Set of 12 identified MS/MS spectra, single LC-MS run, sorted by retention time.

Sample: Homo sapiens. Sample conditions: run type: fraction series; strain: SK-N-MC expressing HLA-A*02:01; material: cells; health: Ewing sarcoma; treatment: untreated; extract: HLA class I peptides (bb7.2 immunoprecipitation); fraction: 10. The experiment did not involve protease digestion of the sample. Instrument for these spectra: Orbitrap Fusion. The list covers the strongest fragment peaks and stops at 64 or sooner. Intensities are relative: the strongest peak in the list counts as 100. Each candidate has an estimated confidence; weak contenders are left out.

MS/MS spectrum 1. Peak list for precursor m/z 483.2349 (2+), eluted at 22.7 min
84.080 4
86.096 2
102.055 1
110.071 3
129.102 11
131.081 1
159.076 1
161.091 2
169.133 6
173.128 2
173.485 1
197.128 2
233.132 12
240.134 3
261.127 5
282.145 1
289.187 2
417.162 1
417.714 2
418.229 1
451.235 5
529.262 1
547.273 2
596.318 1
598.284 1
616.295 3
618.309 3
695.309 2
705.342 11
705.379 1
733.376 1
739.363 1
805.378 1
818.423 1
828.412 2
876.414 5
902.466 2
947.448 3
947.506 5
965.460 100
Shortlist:
1) M[Oxidation]LSAEEKAA | 99%
Protein: Hemoglobin fetal subunit beta (P02081)
Residues: 1-9
Assigned peaks: 161.091 (y2); 289.187 (y3); 418.229 (y4); 547.273 (y5); 618.309 (y6); 705.342 (y7); 818.423 (y8); 261.127 (b2); 805.378 (b7); 876.414 (b8); 529.262 (y5-H2O); 197.128 (b2-CH4SO); 233.132 (a2); 451.235 (precursor-CH4SO++); 965.460 (precursor); 417.162 (internal-SAEE); 84.080 (K-NH3 immonium); 86.096 (L/I immonium); 102.055 (E immonium)

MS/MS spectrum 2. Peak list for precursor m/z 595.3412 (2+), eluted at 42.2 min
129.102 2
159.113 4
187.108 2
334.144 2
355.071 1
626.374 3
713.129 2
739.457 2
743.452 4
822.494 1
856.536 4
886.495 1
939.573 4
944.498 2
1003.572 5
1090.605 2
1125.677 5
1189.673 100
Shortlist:
1) SVM[Oxidation]LGGRNIKV | 90%
Protein: Poly(U)-binding-splicing factor PUF60 (PUF60, Q9UHX1)
Residues: 192-202
Assigned peaks: 743.452 (y7); 856.536 (y8); 1003.572 (y9); 187.108 (b2); 334.144 (b3); 944.498 (b9); 939.573 (y9-CH4SO); 159.113 (a2); 1189.673 (precursor)

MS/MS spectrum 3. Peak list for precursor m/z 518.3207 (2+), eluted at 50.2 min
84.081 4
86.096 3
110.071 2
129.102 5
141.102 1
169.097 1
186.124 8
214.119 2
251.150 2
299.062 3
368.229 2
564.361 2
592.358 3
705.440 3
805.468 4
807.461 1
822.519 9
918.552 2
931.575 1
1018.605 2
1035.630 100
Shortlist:
1) NVGGKVIHLV | 90%
Protein: Large proline-rich protein BAG6 (BAG6, P46379)
Residues: 76-85
Assigned peaks: 368.229 (y3); 822.519 (y8); 214.119 (b2); 805.468 (b8); 918.552 (b9); 186.124 (a2); 1035.630 (precursor); 84.081 (K-NH3 immonium); 86.096 (L/I immonium); 110.071 (H immonium)

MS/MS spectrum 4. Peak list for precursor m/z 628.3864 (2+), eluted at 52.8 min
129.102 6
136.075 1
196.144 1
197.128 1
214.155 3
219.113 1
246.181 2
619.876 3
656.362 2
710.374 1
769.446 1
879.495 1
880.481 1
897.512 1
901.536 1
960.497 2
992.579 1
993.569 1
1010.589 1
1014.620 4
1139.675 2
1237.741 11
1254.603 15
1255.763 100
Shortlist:
1) QILEKDAVIKV | 90%
Protein: Angiomotin-like protein 2 (AMOTL2, Q9Y2J4)
Residues: 635-645
Assigned peaks: 246.181 (y2); 901.536 (y8); 1014.620 (y9); 897.512 (b8); 1010.589 (b9); 710.374 (b6-NH3); 879.495 (b8-H2O); 880.481 (b8-NH3); 992.579 (b9-H2O); 993.569 (b9-NH3); 214.155 (a2); 619.876 (precursor-NH3++); 1255.763 (precursor)

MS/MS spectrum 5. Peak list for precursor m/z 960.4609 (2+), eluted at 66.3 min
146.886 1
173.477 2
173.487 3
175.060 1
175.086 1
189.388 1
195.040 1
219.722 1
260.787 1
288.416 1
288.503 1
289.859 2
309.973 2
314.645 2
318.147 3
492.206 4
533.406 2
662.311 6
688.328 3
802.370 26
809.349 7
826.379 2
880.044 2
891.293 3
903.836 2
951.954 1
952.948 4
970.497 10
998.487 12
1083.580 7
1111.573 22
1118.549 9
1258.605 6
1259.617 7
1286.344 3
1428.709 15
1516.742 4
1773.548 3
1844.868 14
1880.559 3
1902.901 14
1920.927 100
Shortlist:
1) [Acetyl]-STARTENPVIM[Oxidation]GLSSQNG | 90%
Protein: Probable ATP-dependent RNA helicase DDX6 (DDX6, P26196)
Residues: 2-19
Assigned peaks: 318.147 (y3); 492.206 (y5); 662.311 (y7); 809.349 (y8); 1118.549 (y11); 688.328 (b6); 802.370 (b7); 998.487 (b9); 1111.573 (b10); 1258.605 (b11); 1428.709 (b13); 1844.868 (b17); 970.497 (a9); 1083.580 (a10); 951.954 (precursor-NH3++); 1259.617 (b11 isotope)

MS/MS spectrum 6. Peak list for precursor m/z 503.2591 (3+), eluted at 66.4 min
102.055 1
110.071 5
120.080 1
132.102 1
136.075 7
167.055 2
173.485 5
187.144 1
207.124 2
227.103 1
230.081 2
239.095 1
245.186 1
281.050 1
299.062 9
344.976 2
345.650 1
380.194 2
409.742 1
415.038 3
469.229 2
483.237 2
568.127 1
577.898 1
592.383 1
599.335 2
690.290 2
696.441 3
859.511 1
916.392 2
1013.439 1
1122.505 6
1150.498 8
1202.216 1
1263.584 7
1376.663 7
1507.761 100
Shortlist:
1) YM[Oxidation]IHEPEPHILL | 99%
Assigned peaks: 132.102 (y1); 245.186 (y2); 592.383 (y5); 409.742 (y7++); 599.335 (y10++); 690.290 (b5); 345.650 (b5++); 916.392 (b7); 1013.439 (b8); 1150.498 (b9); 1263.584 (b10); 1376.663 (b11); 1122.505 (a9); 1507.761 (precursor); 380.194 (internal-IHE); 102.055 (E immonium); 110.071 (H immonium); 136.075 (Y immonium)

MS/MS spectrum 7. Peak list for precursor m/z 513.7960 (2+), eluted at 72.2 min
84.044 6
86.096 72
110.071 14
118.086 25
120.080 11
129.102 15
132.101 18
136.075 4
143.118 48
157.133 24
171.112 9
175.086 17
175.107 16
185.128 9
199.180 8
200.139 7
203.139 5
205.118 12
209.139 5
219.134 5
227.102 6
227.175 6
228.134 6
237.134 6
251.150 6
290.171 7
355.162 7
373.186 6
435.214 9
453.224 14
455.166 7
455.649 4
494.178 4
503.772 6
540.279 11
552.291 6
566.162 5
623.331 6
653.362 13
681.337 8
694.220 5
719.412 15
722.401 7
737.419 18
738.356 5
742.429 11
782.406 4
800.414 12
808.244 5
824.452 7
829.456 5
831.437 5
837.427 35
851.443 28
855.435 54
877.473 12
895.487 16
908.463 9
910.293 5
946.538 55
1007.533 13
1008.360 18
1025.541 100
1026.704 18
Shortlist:
1) ILPEQGVSAL | 90%
Protein: Tripartite motif-containing protein 3 (TRIM3, O75382)
Residues: 67-76
Assigned peaks: 132.101 (y1); 203.139 (y2); 290.171 (y3); 800.414 (y8); 227.175 (b2); 737.419 (b7); 824.452 (b8); 895.487 (b9); 185.128 (y2-H2O); 782.406 (y8-H2O); 719.412 (b7-H2O); 877.473 (b9-H2O); 199.180 (a2); 355.162 (internal-PEQ); 84.044 (E-H2O immonium); 86.096 (L/I immonium)

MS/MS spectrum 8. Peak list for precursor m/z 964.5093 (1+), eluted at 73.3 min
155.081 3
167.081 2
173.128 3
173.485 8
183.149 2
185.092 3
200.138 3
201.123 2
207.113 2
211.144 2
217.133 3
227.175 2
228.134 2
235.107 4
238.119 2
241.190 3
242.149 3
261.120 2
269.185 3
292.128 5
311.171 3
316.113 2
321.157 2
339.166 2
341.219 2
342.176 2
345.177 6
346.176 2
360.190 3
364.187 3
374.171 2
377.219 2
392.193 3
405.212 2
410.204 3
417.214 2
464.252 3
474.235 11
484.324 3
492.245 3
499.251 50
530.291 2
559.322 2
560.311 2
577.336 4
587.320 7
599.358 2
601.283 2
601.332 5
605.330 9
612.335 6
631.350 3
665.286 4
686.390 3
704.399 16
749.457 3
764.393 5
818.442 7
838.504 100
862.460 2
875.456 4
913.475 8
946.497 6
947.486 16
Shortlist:
1) SLYAGLVNGA | 99%
Protein: Rho guanine nucleotide exchange factor 10 (ARHGEF10, O15013)
Residues: 1034-1043
Assigned peaks: 261.120 (y3); 360.190 (y4); 530.291 (y6); 601.332 (y7); 764.393 (y8); 201.123 (b2); 364.187 (b3); 492.245 (b5); 605.330 (b6); 704.399 (b7); 818.442 (b8); 875.456 (b9); 342.176 (y4-H2O); 474.235 (b5-H2O); 587.320 (b6-H2O); 686.390 (b7-H2O); 173.128 (a2); 464.252 (a5); 577.336 (a6); 946.497 (precursor-H2O); 947.486 (precursor-NH3); 242.149 (internal-AGL); 292.128 (internal-YAG); 341.219 (internal-AGLV); 405.212 (internal-LYAG)

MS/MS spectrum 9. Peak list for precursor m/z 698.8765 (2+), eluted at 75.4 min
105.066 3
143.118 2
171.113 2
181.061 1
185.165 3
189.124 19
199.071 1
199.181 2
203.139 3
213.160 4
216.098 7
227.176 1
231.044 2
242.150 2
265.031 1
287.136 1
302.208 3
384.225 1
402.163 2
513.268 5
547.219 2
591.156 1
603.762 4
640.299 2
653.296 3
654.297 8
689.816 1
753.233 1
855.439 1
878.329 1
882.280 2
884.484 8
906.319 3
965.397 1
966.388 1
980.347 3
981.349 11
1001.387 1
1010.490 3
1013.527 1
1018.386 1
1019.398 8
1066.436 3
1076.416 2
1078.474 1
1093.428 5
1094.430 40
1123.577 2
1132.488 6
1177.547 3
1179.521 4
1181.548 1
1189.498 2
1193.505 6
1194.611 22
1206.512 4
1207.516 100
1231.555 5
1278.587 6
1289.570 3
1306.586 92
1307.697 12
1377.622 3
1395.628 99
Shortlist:
1) GLAAAEPTANGGLALA | 90%
Protein: Neutral amino acid transporter B(0) (SLC1A5, Q15758)
Residues: 11-26
Assigned peaks: 203.139 (y2); 884.484 (y10); 1013.527 (y11); 171.113 (b2); 242.150 (b3); 384.225 (b5); 513.268 (b6); 1010.490 (b12); 1123.577 (b13); 1194.611 (b14); 1307.697 (b15); 143.118 (a2)

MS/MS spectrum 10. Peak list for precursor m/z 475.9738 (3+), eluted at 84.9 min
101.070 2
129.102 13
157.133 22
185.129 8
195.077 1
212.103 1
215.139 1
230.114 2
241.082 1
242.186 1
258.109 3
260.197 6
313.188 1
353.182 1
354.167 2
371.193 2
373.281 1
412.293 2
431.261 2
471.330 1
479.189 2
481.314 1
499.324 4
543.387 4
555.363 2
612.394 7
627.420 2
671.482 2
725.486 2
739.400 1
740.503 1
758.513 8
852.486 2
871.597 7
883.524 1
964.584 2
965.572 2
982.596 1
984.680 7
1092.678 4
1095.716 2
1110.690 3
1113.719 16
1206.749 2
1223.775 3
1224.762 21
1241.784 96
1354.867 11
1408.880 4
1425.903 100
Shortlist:
1) ALQELLSKGLIKL | 99%
Protein: Small ribosomal subunit protein eS25 (RPS25, P62851)
Residues: 87-99
Assigned peaks: 260.197 (y2); 373.281 (y3); 543.387 (y5); 671.482 (y6); 758.513 (y7); 871.597 (y8); 984.680 (y9); 1113.719 (y10); 1241.784 (y11); 1354.867 (y12); 185.129 (b2); 313.188 (b3); 883.524 (b8); 242.186 (y2-H2O); 740.503 (y7-H2O); 1095.716 (y10-H2O); 1223.775 (y11-H2O); 1224.762 (y11-NH3); 612.394 (y11-H2O++); 157.133 (a2); 1425.903 (precursor); 230.114 (internal-QE-CO); 258.109 (internal-QE); 353.182 (internal-LQE-H2O); 371.193 (internal-LQE); 412.293 (internal-KGLI); 101.070 (Q immonium)

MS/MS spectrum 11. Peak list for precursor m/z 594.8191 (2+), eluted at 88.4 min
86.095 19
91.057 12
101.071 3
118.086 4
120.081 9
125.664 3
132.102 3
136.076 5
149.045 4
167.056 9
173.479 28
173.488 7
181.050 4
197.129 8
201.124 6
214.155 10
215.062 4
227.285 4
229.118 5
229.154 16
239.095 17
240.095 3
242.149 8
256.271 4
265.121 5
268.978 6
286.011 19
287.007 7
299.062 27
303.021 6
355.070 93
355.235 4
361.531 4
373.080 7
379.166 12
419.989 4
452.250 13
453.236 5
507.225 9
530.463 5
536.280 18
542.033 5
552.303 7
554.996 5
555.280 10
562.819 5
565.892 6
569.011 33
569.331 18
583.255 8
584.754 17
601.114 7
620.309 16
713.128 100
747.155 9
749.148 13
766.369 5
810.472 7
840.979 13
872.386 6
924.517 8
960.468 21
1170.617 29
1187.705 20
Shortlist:
1) QLIDVLQNM[Oxidation]V | 99%
Protein: GAS2-like protein 3 (GAS2L3, Q86XJ1)
Residues: 83-92
Assigned peaks: 118.086 (y1); 265.121 (y2); 379.166 (y3); 507.225 (y4); 620.309 (y5); 242.149 (b2); 355.235 (b3); 569.331 (b5); 810.472 (b7); 924.517 (b8); 201.124 (y2-CH4SO); 452.250 (b4-H2O); 453.236 (b4-NH3); 552.303 (b5-NH3); 101.071 (a1); 214.155 (a2); 562.819 (precursor-CH4SO++); 86.095 (L/I immonium)

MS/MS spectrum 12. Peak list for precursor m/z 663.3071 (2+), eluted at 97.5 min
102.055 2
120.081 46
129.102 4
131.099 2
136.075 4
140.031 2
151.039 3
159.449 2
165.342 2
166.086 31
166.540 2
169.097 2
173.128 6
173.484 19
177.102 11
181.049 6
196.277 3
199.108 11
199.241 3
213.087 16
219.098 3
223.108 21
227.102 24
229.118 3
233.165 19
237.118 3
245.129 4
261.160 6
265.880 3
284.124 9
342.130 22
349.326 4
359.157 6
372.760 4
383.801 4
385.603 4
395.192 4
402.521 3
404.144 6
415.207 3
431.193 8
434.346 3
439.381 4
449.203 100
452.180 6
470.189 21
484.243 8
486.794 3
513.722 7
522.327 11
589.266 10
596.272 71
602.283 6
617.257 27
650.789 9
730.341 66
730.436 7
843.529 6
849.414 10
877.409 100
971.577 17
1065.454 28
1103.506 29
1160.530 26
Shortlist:
1) FLPDEQFPEGF | 99%
Protein: Sodium/potassium-transporting ATPase subunit alpha-1 (ATP1A1, P05023)
Residues: 559-569
Assigned peaks: 166.086 (y1); 223.108 (y2); 449.203 (y4); 596.272 (y5); 1065.454 (y9); 261.160 (b2); 602.283 (b5); 730.341 (b6); 877.409 (b7); 1103.506 (b9); 1160.530 (b10); 431.193 (y4-H2O); 233.165 (a2); 849.414 (a7); 199.108 (internal-PE-CO); 213.087 (internal-PD); 227.102 (internal-PE); 245.129 (internal-FP); 284.124 (internal-PEG); 342.130 (internal-PDE); 470.189 (internal-PDEQ); 617.257 (internal-PDEQF); 102.055 (E immonium); 120.081 (F immonium)